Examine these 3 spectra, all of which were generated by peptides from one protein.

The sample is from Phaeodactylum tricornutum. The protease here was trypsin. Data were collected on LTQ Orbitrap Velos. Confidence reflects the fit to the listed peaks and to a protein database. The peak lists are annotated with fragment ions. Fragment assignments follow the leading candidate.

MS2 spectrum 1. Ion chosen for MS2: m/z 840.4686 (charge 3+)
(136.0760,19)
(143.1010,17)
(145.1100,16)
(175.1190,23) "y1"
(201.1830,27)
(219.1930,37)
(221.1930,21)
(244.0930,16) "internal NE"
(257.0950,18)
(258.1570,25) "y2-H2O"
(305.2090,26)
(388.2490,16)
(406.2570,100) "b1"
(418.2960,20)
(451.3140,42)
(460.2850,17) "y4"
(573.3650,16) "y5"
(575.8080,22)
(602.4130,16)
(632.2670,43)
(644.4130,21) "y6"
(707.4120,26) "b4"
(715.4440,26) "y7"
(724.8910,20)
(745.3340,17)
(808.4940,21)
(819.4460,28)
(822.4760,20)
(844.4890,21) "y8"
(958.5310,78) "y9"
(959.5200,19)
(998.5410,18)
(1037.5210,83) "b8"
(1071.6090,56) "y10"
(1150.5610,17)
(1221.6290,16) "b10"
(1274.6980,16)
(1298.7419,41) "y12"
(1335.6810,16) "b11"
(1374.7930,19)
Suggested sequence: [+304.2054]-TPGFSGADLANLLNEAAILATR, firm, 99%

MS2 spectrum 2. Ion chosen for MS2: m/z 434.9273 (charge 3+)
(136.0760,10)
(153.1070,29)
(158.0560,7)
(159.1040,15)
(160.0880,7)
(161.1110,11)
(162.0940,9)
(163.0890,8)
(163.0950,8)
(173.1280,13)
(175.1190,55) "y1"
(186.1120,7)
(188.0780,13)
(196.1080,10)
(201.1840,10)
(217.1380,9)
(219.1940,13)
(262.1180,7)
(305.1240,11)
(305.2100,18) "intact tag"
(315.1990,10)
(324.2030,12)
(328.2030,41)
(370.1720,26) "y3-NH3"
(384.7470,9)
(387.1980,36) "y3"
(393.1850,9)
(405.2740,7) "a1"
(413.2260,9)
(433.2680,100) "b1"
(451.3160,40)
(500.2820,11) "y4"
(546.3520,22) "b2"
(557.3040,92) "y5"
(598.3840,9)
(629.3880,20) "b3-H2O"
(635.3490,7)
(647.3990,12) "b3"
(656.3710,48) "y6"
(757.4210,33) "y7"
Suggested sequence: [+304.2054]-QITVGLPDR, firm, 99%

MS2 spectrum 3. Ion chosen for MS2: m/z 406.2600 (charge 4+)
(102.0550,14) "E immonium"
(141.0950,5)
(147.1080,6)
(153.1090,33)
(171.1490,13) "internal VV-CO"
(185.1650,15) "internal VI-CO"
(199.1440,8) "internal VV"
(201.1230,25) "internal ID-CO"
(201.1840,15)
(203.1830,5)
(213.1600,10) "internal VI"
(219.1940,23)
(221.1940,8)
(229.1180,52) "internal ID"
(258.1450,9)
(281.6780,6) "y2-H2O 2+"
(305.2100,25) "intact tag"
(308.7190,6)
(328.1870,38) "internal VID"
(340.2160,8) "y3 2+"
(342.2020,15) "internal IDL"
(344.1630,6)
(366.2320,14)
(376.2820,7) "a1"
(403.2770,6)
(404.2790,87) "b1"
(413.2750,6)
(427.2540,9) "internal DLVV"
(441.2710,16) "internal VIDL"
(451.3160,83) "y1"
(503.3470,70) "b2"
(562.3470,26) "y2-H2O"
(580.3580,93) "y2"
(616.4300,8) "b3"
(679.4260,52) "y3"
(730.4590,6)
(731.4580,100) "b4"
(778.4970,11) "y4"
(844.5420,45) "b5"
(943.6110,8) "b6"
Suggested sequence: [+304.2054]-VVIDLVVEK[+304.2054], good, 90%

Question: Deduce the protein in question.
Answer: ATP-dependent zinc metalloprotease FtsH (ftsH, A0A6B9XNC3).

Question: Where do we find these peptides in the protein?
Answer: QITVGLPDR (344-352), TPGFSGADLANLLNEAAILATR (381-402), VVIDLVVEK (590-598).

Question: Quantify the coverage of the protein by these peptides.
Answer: Covered: 40 of 624 residues = 6%.